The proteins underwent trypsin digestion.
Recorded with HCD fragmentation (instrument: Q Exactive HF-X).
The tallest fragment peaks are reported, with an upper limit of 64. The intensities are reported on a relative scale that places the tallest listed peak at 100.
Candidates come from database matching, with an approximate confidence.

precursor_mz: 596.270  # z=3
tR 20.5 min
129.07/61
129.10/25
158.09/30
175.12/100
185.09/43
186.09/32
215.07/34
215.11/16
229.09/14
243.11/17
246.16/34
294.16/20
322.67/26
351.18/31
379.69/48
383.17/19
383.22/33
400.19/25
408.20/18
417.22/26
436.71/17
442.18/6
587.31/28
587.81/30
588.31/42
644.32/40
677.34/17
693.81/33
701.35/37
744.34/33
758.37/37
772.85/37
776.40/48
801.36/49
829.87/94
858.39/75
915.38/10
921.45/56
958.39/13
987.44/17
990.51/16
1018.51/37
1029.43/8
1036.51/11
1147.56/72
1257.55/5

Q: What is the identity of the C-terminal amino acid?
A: The residue is arginine (R).

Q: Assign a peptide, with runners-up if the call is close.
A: AGGGGTGRADDGGGGGGFHAR
P(correct): 0.99
Also possible: none

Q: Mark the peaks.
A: 129.07 -> b2; 158.09 -> a3; 175.12 -> y1; 186.09 -> b3; 215.11 -> a4; 229.09 -> internal-GGGG; 243.11 -> b4; 246.16 -> y2; 294.16 -> y5^2+; 322.67 -> y6^2+; 351.18 -> y7^2+; 379.69 -> y8^2+; 383.17 -> b6-H2O; 383.22 -> y3; 400.19 -> internal-GRAD; 408.20 -> y9^2+; 436.71 -> y10^2+; 587.31 -> y5; 644.32 -> y6; 693.81 -> y15^2+; 701.35 -> y7; 744.34 -> y16^2+; 758.37 -> y8; 772.85 -> y17^2+; 801.36 -> y18^2+; 829.87 -> y19^2+; 858.39 -> y20^2+; 915.38 -> b11; 987.44 -> y11; 1029.43 -> b13

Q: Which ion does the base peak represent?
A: The annotation at m/z 175.12 is y1, which stands for the last residue (R), charge 1+.

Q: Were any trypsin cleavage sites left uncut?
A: 1 missed, following R8.

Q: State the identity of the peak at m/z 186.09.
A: The peak at m/z 186.09 is assigned to b3, which represents the first 3 residues (AGG), charge 1+.

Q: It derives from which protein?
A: POU domain, class 3, transcription factor 1 (Pou3f1, P21952), residues 93 to 113.